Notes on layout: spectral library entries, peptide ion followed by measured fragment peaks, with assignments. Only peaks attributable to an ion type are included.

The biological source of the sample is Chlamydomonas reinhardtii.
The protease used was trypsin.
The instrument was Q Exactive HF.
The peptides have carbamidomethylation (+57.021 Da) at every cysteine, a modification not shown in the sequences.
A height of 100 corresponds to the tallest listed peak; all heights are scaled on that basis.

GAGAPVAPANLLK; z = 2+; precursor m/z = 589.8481
101.07 | 2.2 "a2"
129.07 | 4.3 "b2"
129.10 | 23.1 "y1-H2O"
130.09 | 8.8 "y1-NH3"
147.11 | 19.8 "y1"
158.09 | 6.5 "a3"
186.09 | 21.2 "b3"
240.13 | 6.5 "APA internal"
260.20 | 10.6 "y2"
396.23 | 21.3 "PANL internal"
461.79 | 13.5 "y9^2"
655.41 | 62.0 "y6"
726.45 | 74.7 "y7"
922.57 | 100.0 "y9"
Certainty: confident, 99%

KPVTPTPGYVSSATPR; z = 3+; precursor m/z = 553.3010
136.08 | 7.1 "imm Y"
175.12 | 3.8 "y1"
255.14 | 5.0 "y2-NH3"
272.17 | 2.7 "y2"
318.14 | 3.8 "PGY internal"
373.22 | 2.5 "y3"
408.26 | 2.0 "b4-H2O"
426.27 | 8.5 "b4"
444.26 | 11.4 "y4"
600.31 | 8.9 "y6-H2O"
606.37 | 4.5 "b6-H2O"
618.32 | 100.0 "y6"
624.37 | 16.8 "b6"
699.37 | 5.7 "y7-H2O"
717.38 | 32.8 "y7"
778.45 | 38.5 "b8"
880.46 | 11.1 "y8"
923.50 | 6.0 "b9-H2O"
937.47 | 6.5 "y9"
941.51 | 53.3 "b9"
1034.52 | 6.5 "y10"
Certainty: confident, 99%